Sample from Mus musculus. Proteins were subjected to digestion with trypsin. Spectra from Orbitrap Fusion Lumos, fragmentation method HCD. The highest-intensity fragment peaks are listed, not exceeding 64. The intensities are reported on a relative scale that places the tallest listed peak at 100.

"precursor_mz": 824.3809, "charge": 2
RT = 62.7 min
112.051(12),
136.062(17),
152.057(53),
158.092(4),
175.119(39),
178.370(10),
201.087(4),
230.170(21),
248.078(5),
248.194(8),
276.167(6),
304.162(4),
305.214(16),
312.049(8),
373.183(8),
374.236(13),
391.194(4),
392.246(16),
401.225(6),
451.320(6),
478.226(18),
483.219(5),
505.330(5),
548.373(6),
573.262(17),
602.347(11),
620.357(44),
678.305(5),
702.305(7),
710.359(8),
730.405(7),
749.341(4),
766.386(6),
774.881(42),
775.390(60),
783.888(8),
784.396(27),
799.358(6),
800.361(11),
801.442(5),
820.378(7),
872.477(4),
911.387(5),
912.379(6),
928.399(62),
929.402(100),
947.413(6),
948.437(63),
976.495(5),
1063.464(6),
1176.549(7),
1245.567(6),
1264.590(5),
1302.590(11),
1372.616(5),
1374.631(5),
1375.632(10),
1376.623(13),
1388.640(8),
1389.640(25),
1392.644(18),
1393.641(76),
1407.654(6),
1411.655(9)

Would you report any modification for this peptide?
Yes, this peptide has a TMTpro tag on the N-terminus and phosphorylation on S1.

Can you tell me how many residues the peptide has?
The peptide is 13 residues long.

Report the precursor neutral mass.
Taking the proton mass 1.00728 off the m/z and then multiplying by 2 gives 1646.747 Da.

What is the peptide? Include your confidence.
(+304.21)-S(+79.97)LDGAAAAESTDR (99%)

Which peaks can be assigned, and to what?
175.119: y1, 391.194: y3, 478.226: y4, 678.305: y6, 749.341: y7, 820.378: y8, 948.437: y10, 1063.464: y11, 1176.549: y12, 158.092: y1-NH3, 373.183: y3-H2O, 602.347: b3-H3PO4, 730.405: b5-H3PO4, 801.442: b6-H3PO4, 872.477: b7-H3PO4, 775.390: precursor-H3PO4++, 305.214: cleaved tag

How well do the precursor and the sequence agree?
From the calculated m/z, 824.3810, an error of -0.1 ppm follows.

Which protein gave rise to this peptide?
Protein 4.1 (Epb41, P48193), residues 543 to 555.